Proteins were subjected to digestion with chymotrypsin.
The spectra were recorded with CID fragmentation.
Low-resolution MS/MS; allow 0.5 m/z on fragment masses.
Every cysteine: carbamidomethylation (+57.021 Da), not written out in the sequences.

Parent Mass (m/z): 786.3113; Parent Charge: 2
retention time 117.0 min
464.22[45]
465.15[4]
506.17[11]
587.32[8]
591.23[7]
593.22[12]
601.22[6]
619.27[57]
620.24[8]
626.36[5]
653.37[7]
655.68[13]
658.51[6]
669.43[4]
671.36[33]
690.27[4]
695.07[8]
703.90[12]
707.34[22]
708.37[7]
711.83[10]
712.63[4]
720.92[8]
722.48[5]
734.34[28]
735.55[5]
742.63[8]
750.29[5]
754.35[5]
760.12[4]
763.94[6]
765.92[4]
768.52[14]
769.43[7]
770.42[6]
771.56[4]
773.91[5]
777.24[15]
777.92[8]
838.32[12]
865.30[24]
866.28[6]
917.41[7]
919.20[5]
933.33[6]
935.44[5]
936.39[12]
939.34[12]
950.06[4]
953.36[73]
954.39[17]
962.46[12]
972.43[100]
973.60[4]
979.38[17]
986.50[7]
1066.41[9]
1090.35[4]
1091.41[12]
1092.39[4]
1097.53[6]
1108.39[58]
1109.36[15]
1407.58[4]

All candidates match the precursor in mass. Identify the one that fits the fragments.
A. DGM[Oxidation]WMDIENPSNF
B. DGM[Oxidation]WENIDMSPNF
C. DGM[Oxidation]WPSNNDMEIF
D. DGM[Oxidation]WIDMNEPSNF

Answer: D

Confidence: near certain
Peaks accounted for:
953.36 → y8
1108.39 → b9
619.27 → b5
464.22 → y4
734.34 → b6
865.30 → b7
707.34 → y6
954.39 → y8 13C
979.38 → b8
777.24 → parent-H2O++
1109.36 → b9 13C
1091.41 → b9-NH3
936.39 → y8-NH3
593.22 → y5
838.32 → y7
506.17 → b4
1066.41 → y9
620.24 → b5 13C
591.23 → a5
708.37 → y6 13C
601.22 → b5-H2O
866.28 → b7 13C
935.44 → y8-H2O
1090.35 → b9-H2O
465.15 → y4 13C
1092.39 → b9-NH3 13C
690.27 → y6-NH3